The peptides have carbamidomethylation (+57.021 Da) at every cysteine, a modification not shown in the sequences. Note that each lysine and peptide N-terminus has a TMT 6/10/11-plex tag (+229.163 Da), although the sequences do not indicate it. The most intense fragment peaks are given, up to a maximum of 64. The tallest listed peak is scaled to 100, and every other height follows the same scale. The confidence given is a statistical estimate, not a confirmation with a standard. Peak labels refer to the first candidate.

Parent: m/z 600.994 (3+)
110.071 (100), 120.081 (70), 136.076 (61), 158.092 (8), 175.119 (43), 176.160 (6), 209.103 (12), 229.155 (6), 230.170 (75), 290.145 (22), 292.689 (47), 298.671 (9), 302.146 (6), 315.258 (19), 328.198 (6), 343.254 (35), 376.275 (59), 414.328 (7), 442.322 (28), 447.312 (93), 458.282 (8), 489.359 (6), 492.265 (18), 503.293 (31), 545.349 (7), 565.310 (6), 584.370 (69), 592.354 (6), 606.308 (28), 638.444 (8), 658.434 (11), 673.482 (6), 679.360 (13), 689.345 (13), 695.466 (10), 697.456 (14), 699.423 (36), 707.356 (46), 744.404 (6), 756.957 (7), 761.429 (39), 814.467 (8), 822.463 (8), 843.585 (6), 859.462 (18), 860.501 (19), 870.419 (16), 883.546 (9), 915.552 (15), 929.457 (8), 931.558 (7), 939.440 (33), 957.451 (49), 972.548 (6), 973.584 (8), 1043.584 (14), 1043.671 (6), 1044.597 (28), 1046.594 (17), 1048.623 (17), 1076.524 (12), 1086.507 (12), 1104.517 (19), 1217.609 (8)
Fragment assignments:
y1: 376.275
y2: 447.312
y3: 584.370
y3++: 292.689
y4: 697.456
y6: 931.558
b2: 492.265
b3: 606.308
b4: 707.356
b5: 870.419
b6: 957.451
b7: 1104.517
b8: 1217.609
b4-H2O: 689.345
b6-H2O: 939.440
b7-H2O: 1086.507
a4: 679.360
a6: 929.457
a7: 1076.524
int. HA: 209.103
imm(H): 110.071
imm(F): 120.081
imm(Y): 136.076
whole tag: 230.170
Putative peptide: FDNTYSFIHAK - confident, 99%
Mods: only the fixed ones | Elemental formula: C79[13C]8H127N17[15N]2O22 | Theoretical neutral mass: 1799.9612 Da | Matched intensity: 61% | Species: Mus musculus | Measured neutral mass: 1799.960 Da | Stretches of unproven order: F1-D2
Further peaks fit a co-eluting peptide: LVPVGYGIR (2+), giving y1 175.119, b2 442.322, y5 565.310, b4 638.444, b5 695.466, y7 761.429, y8 860.501, b7 915.552

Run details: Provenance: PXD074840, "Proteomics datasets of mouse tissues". The sample originates from Mus musculus. Conditions of this sample: strain: C57BL/6N; sex: male and female mixed in TMT set. For digestion, trypsin was used. Data were collected with HCD fragmentation on Orbitrap Exploris 240.